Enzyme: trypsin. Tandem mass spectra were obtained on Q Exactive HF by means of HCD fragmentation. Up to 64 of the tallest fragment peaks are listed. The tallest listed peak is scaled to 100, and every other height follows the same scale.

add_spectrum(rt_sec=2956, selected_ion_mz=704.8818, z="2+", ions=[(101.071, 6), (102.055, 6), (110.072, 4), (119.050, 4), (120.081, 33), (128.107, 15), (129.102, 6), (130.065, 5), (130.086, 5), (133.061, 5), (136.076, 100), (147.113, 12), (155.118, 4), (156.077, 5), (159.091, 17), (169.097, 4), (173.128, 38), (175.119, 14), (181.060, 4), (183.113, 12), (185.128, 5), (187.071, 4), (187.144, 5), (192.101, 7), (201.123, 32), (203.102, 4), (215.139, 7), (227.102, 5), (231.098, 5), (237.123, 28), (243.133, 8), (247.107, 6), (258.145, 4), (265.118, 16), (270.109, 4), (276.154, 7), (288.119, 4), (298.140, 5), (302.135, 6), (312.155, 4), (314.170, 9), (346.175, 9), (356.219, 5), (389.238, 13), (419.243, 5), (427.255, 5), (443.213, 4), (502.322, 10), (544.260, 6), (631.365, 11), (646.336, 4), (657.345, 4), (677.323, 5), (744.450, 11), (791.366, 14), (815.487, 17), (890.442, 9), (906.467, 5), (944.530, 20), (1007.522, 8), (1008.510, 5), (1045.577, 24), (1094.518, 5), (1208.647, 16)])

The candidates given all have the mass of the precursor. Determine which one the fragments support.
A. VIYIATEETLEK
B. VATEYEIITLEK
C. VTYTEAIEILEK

C fits best. Compare the matched b and y ions: 3 for A, 3 for B and 11 for C.

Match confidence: firm
What each peak is: y1 at 147.11; y2 at 276.15; y3 at 389.24; y4 at 502.32; y5 at 631.37; y6 at 744.45; y7 at 815.49; y8 at 944.53; y9 at 1045.58; y10 at 1208.65; b2 at 201.12; y1-H2O at 129.10; y1-NH3 at 130.09; y2-H2O at 258.15; y11-H2O++ at 646.34; b2-H2O at 183.11; b3-H2O at 346.18; a2 at 173.13; internal AI at 185.13; internal TE-CO at 203.10; internal IE-CO at 215.14; internal TE at 231.10; internal TY-CO at 237.12; internal IE at 243.13; internal TY-H2O at 247.11; internal TY at 265.12; internal TEA at 302.14; internal EAI at 314.17; internal IEI at 356.22; internal AIEI at 427.26; internal EAIE at 443.21; imm. E at 102.06; imm. Y at 136.08